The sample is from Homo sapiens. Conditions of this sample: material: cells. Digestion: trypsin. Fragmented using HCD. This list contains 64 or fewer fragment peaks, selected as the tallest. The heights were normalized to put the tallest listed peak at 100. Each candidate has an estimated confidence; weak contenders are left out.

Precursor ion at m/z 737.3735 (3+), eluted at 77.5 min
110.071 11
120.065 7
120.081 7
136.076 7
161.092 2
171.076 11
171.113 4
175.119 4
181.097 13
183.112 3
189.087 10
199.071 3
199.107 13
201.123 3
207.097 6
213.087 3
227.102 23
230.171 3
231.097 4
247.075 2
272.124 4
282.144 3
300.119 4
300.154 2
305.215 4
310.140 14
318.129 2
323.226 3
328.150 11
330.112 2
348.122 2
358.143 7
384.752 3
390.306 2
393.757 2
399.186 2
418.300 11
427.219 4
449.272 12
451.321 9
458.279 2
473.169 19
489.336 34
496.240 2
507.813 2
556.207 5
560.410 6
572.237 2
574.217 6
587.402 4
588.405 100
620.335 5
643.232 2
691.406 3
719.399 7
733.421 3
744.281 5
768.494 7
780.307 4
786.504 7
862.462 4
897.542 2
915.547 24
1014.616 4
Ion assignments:
- y1 +T, 120.065
- y2 +S, 207.097
- y7, 780.307
- b1 +[TMTpro]-L, 418.300
- b2 +A, 489.336
- b3 +V, 588.405
- b5 +PT, 786.504
- b6 +E, 915.547
- b7 +V, 1014.616
- y2-H2O, 189.087
- b5-H2O, 768.494
- b6-H2O, 897.542
- a1, 390.306
- a3, 560.410
- internal AV, 171.113
- internal PT-H2O, 181.097
- internal PT, 199.107
- internal TE-H2O, 213.087
- internal PE, 227.102
- internal TE, 231.097
- internal MD, 247.075
- internal STE-H2O, 300.119
- internal PTE-H2O, 310.140
- internal STE, 318.129
- internal PTE, 328.150
- internal MDT-H2O, 330.112
- internal MDT, 348.122
- internal PEM, 358.143
- internal VPTE, 427.219
- internal PEMD, 473.169
- internal PEMDT, 574.217
- intact tag, 305.215
Candidate: [TMTpro]-LAVPTEVSTEVPEMDTST 0.99
Error: -0.4 ppm; Bonds covered: 9 of 17; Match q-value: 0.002; Protein: Zinc finger protein 593 (ZNF593, O00488); Residues: 117-134; Organism: Homo sapiens; Residues the ladder does not order: P4-T5, S8-V11, P12-T16